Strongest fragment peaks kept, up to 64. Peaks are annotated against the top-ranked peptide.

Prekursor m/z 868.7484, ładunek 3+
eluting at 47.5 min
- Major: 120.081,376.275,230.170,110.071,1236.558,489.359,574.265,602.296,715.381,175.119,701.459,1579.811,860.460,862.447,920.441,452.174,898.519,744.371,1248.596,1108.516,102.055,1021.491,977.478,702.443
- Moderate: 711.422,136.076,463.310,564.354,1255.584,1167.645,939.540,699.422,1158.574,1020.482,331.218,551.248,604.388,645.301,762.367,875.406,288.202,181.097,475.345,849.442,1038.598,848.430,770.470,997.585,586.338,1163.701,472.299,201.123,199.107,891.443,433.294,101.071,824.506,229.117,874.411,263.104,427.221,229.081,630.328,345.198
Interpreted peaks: 120.081 [immonium F], 230.170 [tag ion], 1236.558 [b10], 602.296 [b4], 715.381 [b5], 175.119 [y1], 862.447 [b6], 920.441 [y9], 744.371 [y7-H2O], 1108.516 [y11], 102.055 [immonium E], 1021.491 [y10], 977.478 [b7], 1255.584 [y12], 762.367 [y7], 101.071 [immonium Q]
Likeliest peptide: [+229.1629]-GEADLFDSGDIFSTGTGSQSVER (0.99)
Modifications: a TMT 6/10/11-plex tag on the N-terminus; Theoretical neutral mass: 2603.2190 Da; Mass error: +1.7 ppm; Explained intensity: 36%; Bonds covered: 11 of 22; Order not shown by the fragments: G1-D4, S8-D10, G15-T16, G17-E22
Probable co-eluting peptide: [+229.1629]-DNDAVFEIDIK[+229.1629]/2 at m/z 868.98, with 376.275 [y1], 489.359 [y2], 574.265 [b3], 604.388 [y3], 645.301 [b4], 891.443 [b6], 1020.482 [b7], 1248.596 [b9]

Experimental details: The biological source of the sample is Homo sapiens. Sample conditions: run type: fraction series; material: synovial tissue; mixed groups: rheumatoid arthritis pools and osteoarthritis pools; extract: high pH reversed-phase peptide fraction. Proteolysis: trypsin. Spectra were recorded on Q Exactive using HCD fragmentation.